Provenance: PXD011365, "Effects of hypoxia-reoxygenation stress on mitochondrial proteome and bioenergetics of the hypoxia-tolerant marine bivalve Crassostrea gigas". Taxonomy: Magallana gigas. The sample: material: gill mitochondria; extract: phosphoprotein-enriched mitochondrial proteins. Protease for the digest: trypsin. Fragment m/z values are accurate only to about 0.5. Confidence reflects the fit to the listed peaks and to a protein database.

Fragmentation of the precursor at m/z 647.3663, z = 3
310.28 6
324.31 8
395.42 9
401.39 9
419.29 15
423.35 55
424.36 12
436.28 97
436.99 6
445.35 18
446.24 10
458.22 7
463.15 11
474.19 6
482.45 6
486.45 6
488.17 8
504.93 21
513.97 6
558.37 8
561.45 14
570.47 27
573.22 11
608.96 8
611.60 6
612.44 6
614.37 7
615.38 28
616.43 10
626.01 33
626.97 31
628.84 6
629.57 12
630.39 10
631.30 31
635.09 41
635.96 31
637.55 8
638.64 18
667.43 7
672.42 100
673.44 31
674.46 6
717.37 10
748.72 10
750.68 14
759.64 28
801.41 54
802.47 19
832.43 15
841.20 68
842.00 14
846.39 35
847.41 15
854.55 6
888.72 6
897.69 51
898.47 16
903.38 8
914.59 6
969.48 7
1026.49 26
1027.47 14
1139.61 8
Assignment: VPLIPFGSGTGLEGGINAIK (very high)
Formula: C89H146N22O26; Calculated monoisotopic mass: 1939.0779 Da; Mass error: -0.4 ppm; Bond coverage: 13 of 19; Observed mass: 1939.077 Da; Order taken from the database: V1-L3, P5-F6, S8-T10, N17-A18
Annotated peaks:
310.28 6 b3
324.31 8 ?
395.42 9 ?
401.39 9 y8(2+)
419.29 15 ?
423.35 55 b4
424.36 12 b4 13C
436.28 97 ?
436.99 6 ?
445.35 18 y4
446.24 10 ?
458.22 7 ?
463.15 11 ?
474.19 6 ?
482.45 6 ?
486.45 6 y10(2+)
488.17 8 ?
504.93 21 b11-H2O(2+)
513.97 6 b11(2+)
558.37 8 y5
561.45 14 b12-H2O(2+)
570.47 27 b12(2+)
573.22 11 ?
608.96 8 y13(2+)
611.60 6 ?
612.44 6 ?
614.37 7 ?
615.38 28 y6
616.43 10 y6 13C
626.01 33 b13-H2O(2+)
626.97 31 ?
628.84 6 ?
629.57 12 ?
630.39 10 ?
631.30 31 ?
635.09 41 b13(2+)
635.96 31 ?
637.55 8 y14(2+)
638.64 18 ?
667.43 7 b6
672.42 100 y7
673.44 31 y7 13C
674.46 6 ?
717.37 10 ?
748.72 10 b16(2+)
750.68 14 ?
759.64 28 y16(2+)
801.41 54 y8
802.47 19 y8 13C
832.43 15 ?
841.20 68 b18(2+)
842.00 14 ?
846.39 35 ?
847.41 15 ?
854.55 6 ?
888.72 6 ?
897.69 51 b19(2+)
898.47 16 ?
903.38 8 ?
914.59 6 y9
969.48 7 b10
1026.49 26 b11
1027.47 14 b11 13C
1139.61 8 b12